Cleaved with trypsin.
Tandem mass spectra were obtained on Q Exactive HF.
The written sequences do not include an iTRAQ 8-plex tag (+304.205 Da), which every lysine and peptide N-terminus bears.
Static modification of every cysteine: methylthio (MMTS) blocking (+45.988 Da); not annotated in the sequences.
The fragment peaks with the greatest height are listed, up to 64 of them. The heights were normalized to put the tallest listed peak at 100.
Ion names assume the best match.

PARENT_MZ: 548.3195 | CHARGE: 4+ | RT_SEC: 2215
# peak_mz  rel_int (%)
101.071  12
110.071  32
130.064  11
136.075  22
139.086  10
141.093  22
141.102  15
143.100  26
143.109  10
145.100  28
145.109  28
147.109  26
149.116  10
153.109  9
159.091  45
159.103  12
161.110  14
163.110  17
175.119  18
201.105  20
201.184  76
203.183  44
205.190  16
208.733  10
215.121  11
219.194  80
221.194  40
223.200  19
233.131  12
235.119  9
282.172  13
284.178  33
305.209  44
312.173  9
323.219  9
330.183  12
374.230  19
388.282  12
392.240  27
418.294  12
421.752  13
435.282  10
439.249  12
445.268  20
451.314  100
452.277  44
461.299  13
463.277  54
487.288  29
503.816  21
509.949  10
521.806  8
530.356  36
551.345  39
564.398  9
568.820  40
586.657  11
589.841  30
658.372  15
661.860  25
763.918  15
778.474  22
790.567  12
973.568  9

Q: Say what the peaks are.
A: 451.314 = y1 | 305.209 = cleaved tag | 452.277 = b1 | 551.345 = b2 | 110.071 = imm H | 589.841 = y9²⁺ | 778.474 = b5 | 503.816 = y7²⁺ | 763.918 = b13²⁺ | 658.372 = y10²⁺ | 439.249 = y10³⁺

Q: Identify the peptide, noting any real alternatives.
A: FVIGGPHGDAGLTGRK
How sure: very strong
Other candidates: none close

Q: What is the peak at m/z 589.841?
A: Ion y9²⁺ is the peak at m/z 589.841: the last 9 residues (GDAGLTGRK), charge 2+.

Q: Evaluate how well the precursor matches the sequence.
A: m/z calculated: 548.3205. Resulting error: -1.9 ppm.